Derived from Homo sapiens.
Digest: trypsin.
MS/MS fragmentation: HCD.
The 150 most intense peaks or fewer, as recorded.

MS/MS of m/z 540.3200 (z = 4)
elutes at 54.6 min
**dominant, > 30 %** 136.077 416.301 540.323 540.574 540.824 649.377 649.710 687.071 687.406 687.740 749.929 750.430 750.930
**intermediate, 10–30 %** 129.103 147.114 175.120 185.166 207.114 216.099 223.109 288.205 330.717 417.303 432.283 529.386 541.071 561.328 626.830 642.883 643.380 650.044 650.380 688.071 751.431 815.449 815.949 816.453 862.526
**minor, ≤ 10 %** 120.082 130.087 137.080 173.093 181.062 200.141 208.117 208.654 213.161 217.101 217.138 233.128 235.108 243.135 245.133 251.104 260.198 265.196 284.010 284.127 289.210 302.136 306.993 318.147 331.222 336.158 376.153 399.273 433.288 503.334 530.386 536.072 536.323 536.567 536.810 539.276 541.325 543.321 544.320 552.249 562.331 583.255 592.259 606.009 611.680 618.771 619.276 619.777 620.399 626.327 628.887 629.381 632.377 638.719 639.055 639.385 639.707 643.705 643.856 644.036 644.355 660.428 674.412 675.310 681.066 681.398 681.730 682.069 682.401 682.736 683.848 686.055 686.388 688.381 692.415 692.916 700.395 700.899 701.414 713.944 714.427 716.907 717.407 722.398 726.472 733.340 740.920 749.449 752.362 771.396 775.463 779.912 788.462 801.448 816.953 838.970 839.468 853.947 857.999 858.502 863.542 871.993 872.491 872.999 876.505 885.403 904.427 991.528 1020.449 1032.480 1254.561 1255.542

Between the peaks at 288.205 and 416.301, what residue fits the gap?
The interval measures 128.096 and matches lysine (K), residue mass 128.095.

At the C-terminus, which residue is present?
R (arginine).

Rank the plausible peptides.
VLIRIMVSRSEVDMLKIR
Confidence: high

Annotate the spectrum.
175.12,y1
185.17,a2
200.14,y3-NH3++
208.65,y3++
213.16,b2
217.14,int. IM-CO
245.13,int. IM
265.20,y4++
288.21,y2
289.21,y2 iso1
330.72,y5++
399.27,y3-NH3
416.30,y3
417.30,y3 iso1
529.39,y4
530.39,y4 iso1
540.32,precursor++++
540.57,precursor++++ iso1
540.82,precursor++++ iso2
541.07,precursor++++ iso3
611.68,y15+++
642.88,b11++
643.38,b11++ iso1
649.38,y16+++
649.71,y16+++ iso1
650.04,y16+++ iso2
650.38,y16+++ iso3
660.43,y5
687.07,y17+++
687.41,y17+++ iso1
687.74,y17+++ iso2
688.07,y17+++ iso3
692.42,b12++
692.92,b12++ iso1
716.91,y12++
717.41,y12++ iso1
726.47,b6
740.92,b13-H2O++
749.93,b13++
750.43,b13++ iso1
750.93,b13++ iso2
751.43,b13++ iso3
815.45,b14++
815.95,b14++ iso1
816.45,b14++ iso2
816.95,b14++ iso3
838.97,y14++
839.47,y14++ iso1
871.99,b15++
872.49,b15++ iso1
873.00,b15++ iso2

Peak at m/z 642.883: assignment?
You are looking at b11++ at m/z 642.883, which corresponds to the first 11 residues (VLIRIMVSRSE), charge 2+.